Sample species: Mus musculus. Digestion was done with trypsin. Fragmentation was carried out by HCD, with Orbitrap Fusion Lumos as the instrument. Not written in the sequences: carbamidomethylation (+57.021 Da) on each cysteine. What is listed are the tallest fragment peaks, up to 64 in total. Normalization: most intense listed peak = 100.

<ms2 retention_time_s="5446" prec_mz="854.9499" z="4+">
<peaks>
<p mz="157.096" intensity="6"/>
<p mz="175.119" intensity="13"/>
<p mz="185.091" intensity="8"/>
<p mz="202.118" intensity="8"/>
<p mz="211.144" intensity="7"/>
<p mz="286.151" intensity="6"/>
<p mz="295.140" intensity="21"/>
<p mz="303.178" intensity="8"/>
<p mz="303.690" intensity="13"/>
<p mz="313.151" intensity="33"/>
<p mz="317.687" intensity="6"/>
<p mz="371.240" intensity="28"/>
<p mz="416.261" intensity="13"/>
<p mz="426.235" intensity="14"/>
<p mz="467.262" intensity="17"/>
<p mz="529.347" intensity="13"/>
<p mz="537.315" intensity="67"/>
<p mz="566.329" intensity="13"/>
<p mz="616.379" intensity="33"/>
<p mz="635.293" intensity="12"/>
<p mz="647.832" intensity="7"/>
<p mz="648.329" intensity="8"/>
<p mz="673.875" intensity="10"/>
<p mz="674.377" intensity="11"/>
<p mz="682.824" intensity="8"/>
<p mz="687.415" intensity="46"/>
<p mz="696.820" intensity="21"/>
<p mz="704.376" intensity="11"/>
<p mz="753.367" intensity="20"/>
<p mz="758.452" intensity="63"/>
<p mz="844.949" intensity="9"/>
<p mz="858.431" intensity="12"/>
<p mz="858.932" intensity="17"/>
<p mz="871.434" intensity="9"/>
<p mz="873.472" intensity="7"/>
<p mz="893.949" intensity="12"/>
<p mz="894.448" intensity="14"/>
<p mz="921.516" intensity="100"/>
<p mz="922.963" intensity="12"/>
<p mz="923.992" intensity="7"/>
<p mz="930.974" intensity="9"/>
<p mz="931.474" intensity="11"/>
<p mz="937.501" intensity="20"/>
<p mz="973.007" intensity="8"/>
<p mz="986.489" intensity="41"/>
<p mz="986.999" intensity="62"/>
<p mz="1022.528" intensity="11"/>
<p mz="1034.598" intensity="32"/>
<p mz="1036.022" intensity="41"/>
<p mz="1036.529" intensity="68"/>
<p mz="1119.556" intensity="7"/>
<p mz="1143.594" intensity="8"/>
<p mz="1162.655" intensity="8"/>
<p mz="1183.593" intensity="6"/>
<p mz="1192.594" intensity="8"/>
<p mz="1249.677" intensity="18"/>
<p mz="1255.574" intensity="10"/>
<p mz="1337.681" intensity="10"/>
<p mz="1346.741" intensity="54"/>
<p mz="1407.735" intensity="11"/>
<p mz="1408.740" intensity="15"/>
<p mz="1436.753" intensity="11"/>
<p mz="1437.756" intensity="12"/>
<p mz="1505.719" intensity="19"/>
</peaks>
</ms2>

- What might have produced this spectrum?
  RTLPS(ph)PPPEEAHLPLAGQVPSQLYAASLLQR, 98%

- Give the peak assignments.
    175.119 y1 +R
  303.178 y2 +Q
  416.261 y3 +L
  529.347 y4 +L
  616.379 y5 +S
  687.415 y6 +A
  758.452 y7 +A
  921.516 y8 +Y
  1034.598 y9 +L
  1162.655 y10 +Q
  1346.741 y12 +PS
  673.875 y12(2+)
  371.240 b3 +RTL
  635.293 b5 +PS(ph)
  1255.574 b11
  696.820 b12(2+) +H
  1505.719 b13 +L
  753.367 b13(2+)
  858.431 b15(2+) +PL
  893.949 b16(2+) +A
  986.489 b18(2+) +GQ
  1036.022 b19(2+) +V
  286.151 y2-17
  537.315 b5-98
  317.687 b6-98(2+)
  647.832 b12-98(2+)
  1407.735 b13-98
  704.376 b13-98(2+)
  873.472 b17-98(2+)
  937.501 b18-98(2+)
  1119.556 b21-17(2+)
  157.096 internal-PS-28
  185.091 internal-PS
  211.144 internal-LP
  295.140 internal-PSQ-18
  313.151 internal-PSQ
  426.235 internal-PSQL
  467.262 internal-PLAGQ
  566.329 internal-PLAGQV
  648.329 b12-98(2+) iso1
  674.377 y12(2+) iso1
  858.932 b15(2+) iso1
  894.448 b16(2+) iso1
  986.999 b18(2+) iso1
  1036.529 b19(2+) iso1
  1408.740 b13-98 iso1

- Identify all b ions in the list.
  b3, b5, b11, b12, b13, b15, b16, b18 and b19.